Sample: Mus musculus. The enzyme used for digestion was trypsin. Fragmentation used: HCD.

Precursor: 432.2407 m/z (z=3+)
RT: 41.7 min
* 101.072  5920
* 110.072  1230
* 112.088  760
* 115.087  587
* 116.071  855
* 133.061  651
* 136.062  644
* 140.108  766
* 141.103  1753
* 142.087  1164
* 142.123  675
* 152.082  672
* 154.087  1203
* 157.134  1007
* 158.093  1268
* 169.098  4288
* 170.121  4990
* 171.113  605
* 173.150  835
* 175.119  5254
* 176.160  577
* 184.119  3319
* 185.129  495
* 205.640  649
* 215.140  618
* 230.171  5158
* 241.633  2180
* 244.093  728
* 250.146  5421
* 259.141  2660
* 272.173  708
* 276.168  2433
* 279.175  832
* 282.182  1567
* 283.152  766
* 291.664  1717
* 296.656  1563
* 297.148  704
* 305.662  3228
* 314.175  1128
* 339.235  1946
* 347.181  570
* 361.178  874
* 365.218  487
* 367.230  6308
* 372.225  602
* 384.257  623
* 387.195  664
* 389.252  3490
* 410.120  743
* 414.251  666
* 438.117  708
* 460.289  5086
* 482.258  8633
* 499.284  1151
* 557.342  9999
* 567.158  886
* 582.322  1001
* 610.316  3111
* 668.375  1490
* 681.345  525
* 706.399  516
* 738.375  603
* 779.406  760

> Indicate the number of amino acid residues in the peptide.
9 residues.

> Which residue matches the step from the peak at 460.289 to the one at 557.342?
The observed gap, 97.053, agrees with the residue mass of proline (P), 97.053.

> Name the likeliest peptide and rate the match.
(+229.16)-HDQQPAITR (high, 99%)

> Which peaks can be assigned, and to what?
{"101.072": "imm. Q", "110.072": "imm. H", "112.088": "imm. R-NH3", "141.103": "internal PA-CO", "157.134": "internal AI-CO", "158.093": "y1-NH3", "169.098": "internal PA", "175.119": "y1", "184.119": "b1++", "185.129": "internal AI", "215.140": "internal IT", "230.171": "cleaved tag", "241.633": "b2++", "244.093": "internal DQ", "259.141": "y2-NH3", "276.168": "y2", "279.175": "y5++", "282.182": "internal PAI", "296.656": "b3-H2O++", "297.148": "b3-NH3++", "305.662": "b3++", "339.235": "a1", "361.178": "b4-NH3++", "367.230": "b1", "372.225": "y3-NH3", "389.252": "y3", "460.289": "y4", "482.258": "b2", "557.342": "y5", "582.322": "a3", "610.316": "b3", "668.375": "y6-NH3", "738.375": "b4"}

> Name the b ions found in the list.
b1, b2, b3 and b4.

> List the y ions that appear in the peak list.
y1, y2, y3, y4 and y5.